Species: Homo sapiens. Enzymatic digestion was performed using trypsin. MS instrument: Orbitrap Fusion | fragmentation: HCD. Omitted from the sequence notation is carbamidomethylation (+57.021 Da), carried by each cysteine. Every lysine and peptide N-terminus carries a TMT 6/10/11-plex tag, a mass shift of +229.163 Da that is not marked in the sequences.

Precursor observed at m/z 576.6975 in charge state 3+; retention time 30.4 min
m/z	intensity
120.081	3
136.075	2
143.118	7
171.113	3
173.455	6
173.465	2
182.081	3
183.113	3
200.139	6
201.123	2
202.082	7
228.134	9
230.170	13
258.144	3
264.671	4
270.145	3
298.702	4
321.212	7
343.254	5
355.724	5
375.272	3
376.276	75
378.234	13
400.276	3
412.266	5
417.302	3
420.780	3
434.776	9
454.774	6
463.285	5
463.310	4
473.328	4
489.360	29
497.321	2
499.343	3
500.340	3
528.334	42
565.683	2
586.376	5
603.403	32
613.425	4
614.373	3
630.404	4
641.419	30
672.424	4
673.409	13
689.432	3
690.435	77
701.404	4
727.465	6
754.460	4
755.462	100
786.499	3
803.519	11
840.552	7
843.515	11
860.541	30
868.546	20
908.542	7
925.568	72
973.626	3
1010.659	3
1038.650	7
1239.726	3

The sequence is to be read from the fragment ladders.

Precursor neutral mass is 1727.071 Da (m/z 576.6975, charge state 3+).

From the C-terminus, the y series, with water plus one proton (19.018) as its origin:
y1 376.276: +357.258 = K(+229.16)
y2 489.360: +113.084 = L/I
y3 603.403: +114.043 = N
y4 690.435: +87.032 = S
y5 803.519: +113.084 = L/I
y6 860.541: +57.022 = G
y7 973.626: +113.085 = L/I
From the final y ion to the full peptide (MH+): 754.45 = a stretch that the mass alone does not identify

b-ion ladder, read starting at the N-terminus, from a single proton (1.007):
b1 343.254: +342.247 = L/I with the terminal +229.16
b2 400.276: +57.022 = G
b3 528.334: +128.058 = Q
b4 641.419: +113.085 = L/I
b5 755.462: +114.043 = N
b6 868.546: +113.084 = L/I
b7 925.568: +57.022 = G
b8 1038.650: +113.082 = L/I
b10 1239.726: +201.076 = a gap consistent with N + S
Remainder from the last b ion to MH+ minus water: 470.34 = a gap consistent with K(+229.16) + L/I

The matched peptide reads LGQLNIGISNIK and has a calculated mass of 1727.071 Da. The masses do not tell L from I, so that choice is not read from the ladders.

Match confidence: 0.99
Fragment annotation: 143.118 (int. IG-CO); 171.113 (int. IG); 183.113 (int. IS-H2O); 200.139 (int. LN-CO); 201.123 (int. IS); 202.082 (int. SN); 228.134 (int. LN); 230.170 (intact tag); 258.144 (int. GIS); 343.254 (b1); 376.276 (y1); 400.276 (b2); 489.360 (y2); 500.340 (a3); 528.334 (b3); 586.376 (y3-NH3); 603.403 (y3); 613.425 (a4); 641.419 (b4); 672.424 (y4-H2O); 673.409 (y4-NH3); 690.435 (y4); 727.465 (a5); 755.462 (b5); 786.499 (y5-NH3); 803.519 (y5); 840.552 (a6); 843.515 (y6-NH3); 860.541 (y6); 868.546 (b6); 908.542 (b7-NH3); 925.568 (b7); 973.626 (y7); 1010.659 (a8); 1038.650 (b8); 1239.726 (b10)